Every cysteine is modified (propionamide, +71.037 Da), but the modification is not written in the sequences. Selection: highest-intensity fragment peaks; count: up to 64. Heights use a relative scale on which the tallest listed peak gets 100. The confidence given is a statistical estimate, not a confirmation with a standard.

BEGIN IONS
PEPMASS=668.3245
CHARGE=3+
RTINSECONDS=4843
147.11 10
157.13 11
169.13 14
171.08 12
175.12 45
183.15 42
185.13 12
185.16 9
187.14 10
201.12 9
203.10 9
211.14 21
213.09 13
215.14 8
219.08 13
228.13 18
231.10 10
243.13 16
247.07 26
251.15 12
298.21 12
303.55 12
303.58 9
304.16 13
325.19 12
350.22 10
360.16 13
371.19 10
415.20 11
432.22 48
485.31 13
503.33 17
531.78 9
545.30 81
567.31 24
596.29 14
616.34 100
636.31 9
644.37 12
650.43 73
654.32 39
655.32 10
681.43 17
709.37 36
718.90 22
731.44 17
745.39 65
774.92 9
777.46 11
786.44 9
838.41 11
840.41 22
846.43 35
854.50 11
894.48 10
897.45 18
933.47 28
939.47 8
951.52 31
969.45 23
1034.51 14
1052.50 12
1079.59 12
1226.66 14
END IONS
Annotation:
- 175.12: y1 +R
- 304.16: y2 +E
- 432.22: y3 +Q
- 545.30: y4 +L
- 616.34: y5 +A
- 745.39: y6 +E
- 846.43: y7 +T
- 933.47: y8 +S
- 1034.51: y9 +T
- 247.07: b2 +MD
- 360.16: b3 +I
- 596.29: b5 +VH
- 709.37: b6 +L
- 840.41: b7 +M
- 969.45: b8 +E
- 415.20: y3-NH3
- 1052.50: b9-H2O
- 219.08: a2
- 157.13: AL-CO internal
- 185.13: AL internal
- 203.10: ET-CO internal
- 213.09: ET-H2O internal
- 231.10: ET internal
- 251.15: HL internal
- 350.22: IVH internal
- 371.19: LQE internal
Best hit: MDIVHLMETSTEALQER, 0.99
Modified residues: none; Elemental formula: C83H139N23O30S2; Monoisotopic mass: 2001.9500 Da; Precursor error: +0.9 ppm; Share of listed intensity explained: 53%; Backbone bonds with an ion: 14 of 16; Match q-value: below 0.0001; Protein: Ankyrin 2 (ANK2, A0AAA9T728); Residues: 3687-3703; Species: Bos taurus; Precursor neutral mass: 2001.952 Da; Residues the ladder does not order: M1-D2, V4-H5

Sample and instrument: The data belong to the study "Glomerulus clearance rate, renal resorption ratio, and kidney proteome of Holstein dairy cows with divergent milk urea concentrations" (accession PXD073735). Source species: Bos taurus. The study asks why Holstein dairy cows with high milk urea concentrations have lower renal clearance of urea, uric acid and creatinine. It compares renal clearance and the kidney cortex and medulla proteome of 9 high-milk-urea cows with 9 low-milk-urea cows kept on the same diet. Experimental condition: strain: German Holstein; material: kidney cortex and medulla; medium: total mixed ration, 15% crude protein. The protease here was trypsin. Recorded on Q Exactive HF.